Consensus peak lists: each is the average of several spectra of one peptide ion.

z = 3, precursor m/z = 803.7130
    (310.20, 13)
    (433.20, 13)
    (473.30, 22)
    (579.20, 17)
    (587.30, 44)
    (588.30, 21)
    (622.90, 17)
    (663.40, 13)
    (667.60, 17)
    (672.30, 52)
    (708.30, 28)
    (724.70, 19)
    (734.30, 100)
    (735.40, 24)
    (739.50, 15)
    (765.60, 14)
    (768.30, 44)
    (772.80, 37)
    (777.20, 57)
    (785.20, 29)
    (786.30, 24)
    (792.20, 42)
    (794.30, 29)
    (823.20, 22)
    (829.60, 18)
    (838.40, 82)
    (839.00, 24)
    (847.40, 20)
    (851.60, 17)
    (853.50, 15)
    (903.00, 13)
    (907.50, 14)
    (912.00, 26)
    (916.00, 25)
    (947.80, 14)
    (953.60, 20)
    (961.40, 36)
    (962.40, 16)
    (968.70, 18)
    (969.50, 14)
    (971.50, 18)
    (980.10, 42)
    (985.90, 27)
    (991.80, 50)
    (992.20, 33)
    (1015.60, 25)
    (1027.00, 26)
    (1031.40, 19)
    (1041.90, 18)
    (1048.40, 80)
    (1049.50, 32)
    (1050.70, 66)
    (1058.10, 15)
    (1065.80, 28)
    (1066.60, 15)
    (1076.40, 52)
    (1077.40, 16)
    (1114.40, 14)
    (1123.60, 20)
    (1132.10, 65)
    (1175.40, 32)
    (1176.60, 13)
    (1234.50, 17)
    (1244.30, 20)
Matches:
1. DYTAQEDPGVVSVSNIFNYYK	99%
Modified residues: none | Share of listed intensity explained: 63% | Taxon: Schizosaccharomyces pombe
Peak annotations: 310.20 y2+; 473.30 y3+; 587.30 y4+; 734.30 y5+; 847.40 y6+; 961.40 y7+; 1048.40 y8+; 1234.50 y10+; 667.60 y11++; 794.30 y14++; 851.60 y15++; 916.00 y16++; 980.10 y17++; 1015.60 y18++; 579.20 b5+; 708.30 b6+; 823.20 b7+; 1076.40 b10+; 1175.40 b11+; 724.70 b14++; 838.40 b16++; 912.00 b17++; 1050.70 b19++; 1132.10 b20++; 1031.40 y8-NH3+; 433.20 b4-H2O+; 622.90 b12-H2O++; 672.30 b13-H2O++; 772.80 b15-H2O++; 903.00 b17-H2O++; 735.40 y5+ 13C; 962.40 y7+ 13C; 1049.50 y8+ 13C; 1077.40 b10+ 13C; 1176.60 b11+ 13C

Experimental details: Source species: Schizosaccharomyces pombe. MS/MS fragmentation: CID. Expect fragment mass errors of up to 0.5 m/z.